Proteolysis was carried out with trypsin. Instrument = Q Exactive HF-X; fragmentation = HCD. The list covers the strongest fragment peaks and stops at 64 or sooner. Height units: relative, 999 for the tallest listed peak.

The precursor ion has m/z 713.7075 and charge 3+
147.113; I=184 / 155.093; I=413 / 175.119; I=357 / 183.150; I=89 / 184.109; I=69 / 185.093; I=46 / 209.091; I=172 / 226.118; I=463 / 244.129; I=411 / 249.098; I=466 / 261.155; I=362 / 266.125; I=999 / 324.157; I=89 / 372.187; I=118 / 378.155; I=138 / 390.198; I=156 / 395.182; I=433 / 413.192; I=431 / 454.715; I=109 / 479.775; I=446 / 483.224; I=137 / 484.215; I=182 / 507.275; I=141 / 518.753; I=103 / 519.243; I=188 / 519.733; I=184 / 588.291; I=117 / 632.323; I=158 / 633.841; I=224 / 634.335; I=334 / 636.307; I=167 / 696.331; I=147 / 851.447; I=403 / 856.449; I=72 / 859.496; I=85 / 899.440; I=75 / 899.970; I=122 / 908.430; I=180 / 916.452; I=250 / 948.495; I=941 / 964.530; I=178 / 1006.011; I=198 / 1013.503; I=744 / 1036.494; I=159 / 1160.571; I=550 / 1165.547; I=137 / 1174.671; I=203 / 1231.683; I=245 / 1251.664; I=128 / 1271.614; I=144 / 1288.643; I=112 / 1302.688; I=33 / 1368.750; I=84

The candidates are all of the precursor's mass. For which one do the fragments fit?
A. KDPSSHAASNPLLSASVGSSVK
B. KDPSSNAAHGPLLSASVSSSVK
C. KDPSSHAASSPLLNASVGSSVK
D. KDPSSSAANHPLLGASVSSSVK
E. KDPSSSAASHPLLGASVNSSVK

Option: B; peptide: KDPSSNAAHGPLLSASVSSSVK. In terms of matched b and y ions, the counts are 6 for A, 16 for B, 6 for C, 7 for D and 6 for E.

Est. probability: 99%
Peak assignments:
147.113	y1
507.275	y5
851.447	y9
964.530	y10
1174.671	y12
1231.683	y13
1368.750	y14
856.449	y18(2+)
899.970	y19(2+)
948.495	y20(2+)
1006.011	y21(2+)
244.129	b2
908.430	b9
454.715	b9(2+)
483.224	b10(2+)
588.291	b12(2+)
226.118	b2-H2O
324.157	b3-NH3
Another precursor seems to contribute: HQFPHFLEENK (2+), giving y2 261.155, b2 266.125, y3 390.198, b3 413.192, y4 519.243, y5 632.323, y7 916.452, y8 1013.503, b8 1036.494, y9 1160.571, b9 1165.547